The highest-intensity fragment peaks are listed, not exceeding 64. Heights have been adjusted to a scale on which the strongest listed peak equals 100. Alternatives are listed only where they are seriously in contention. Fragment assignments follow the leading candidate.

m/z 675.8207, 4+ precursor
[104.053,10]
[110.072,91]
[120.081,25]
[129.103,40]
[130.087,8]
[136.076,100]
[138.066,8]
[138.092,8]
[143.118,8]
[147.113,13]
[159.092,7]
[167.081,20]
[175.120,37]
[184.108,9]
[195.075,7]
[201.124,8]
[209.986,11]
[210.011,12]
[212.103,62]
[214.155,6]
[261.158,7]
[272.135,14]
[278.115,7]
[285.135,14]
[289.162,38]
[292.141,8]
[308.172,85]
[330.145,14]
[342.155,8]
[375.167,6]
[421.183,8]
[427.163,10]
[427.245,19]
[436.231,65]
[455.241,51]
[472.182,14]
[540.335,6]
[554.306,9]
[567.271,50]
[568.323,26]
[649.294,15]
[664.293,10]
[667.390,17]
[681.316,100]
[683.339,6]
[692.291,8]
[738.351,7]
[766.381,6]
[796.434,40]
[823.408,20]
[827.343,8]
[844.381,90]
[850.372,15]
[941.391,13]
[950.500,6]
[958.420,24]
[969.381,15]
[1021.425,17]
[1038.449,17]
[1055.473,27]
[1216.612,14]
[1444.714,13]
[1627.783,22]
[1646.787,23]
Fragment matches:
| m/z | ion |
|---|---|
| 175.120 | y1 |
| 289.162 | y2 |
| 436.231 | y3 |
| 567.271 | y4 |
| 681.316 | y5 |
| 844.381 | y6 |
| 958.420 | y7 |
| 1055.473 | y8 |
| 308.172 | b3 |
| 455.241 | b4 |
| 568.323 | b5 |
| 667.390 | b6 |
| 796.434 | b7 |
| 950.500 | b9 |
| 1216.612 | b11 |
| 1444.714 | b13 |
| 766.381 | b14 2+ |
| 823.408 | b15 2+ |
| 272.135 | y2-NH3 |
| 664.293 | y5-NH3 |
| 827.343 | y6-NH3 |
| 941.391 | y7-NH3 |
| 1038.449 | y8-NH3 |
| 1627.783 | b15-H2O |
| 143.118 | a2 |
| 427.245 | a4 |
| 184.108 | int(NP-CO) |
| 212.103 | int(NP) |
| 261.158 | int(FI) |
| 278.115 | int(NY) |
| 285.135 | int(HF) |
| 292.141 | int(PGH) |
| 342.155 | int(GHF) |
| 375.167 | int(PNY) |
| 421.183 | int(EPGH) |
| 649.294 | int(PGHELD) |
| 104.053 | immonium M |
| 110.072 | immonium H |
| 120.081 | immonium F |
| 136.076 | immonium Y |
Call: IGHFIVEPGHELDSNPNYNMFNR
Probability: 0.99
Competing matches: -
Modifications: none; Explained intensity: 80%; Bonds covered: 17 of 22; Taxon: Bacillus subtilis

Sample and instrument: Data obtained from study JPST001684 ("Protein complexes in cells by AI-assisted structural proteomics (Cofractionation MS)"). Species: Bacillus subtilis subsp. subtilis str. 168. Recorded for this sample: strain: 168. Digestion: trypsin. The spectra were recorded on Q Exactive.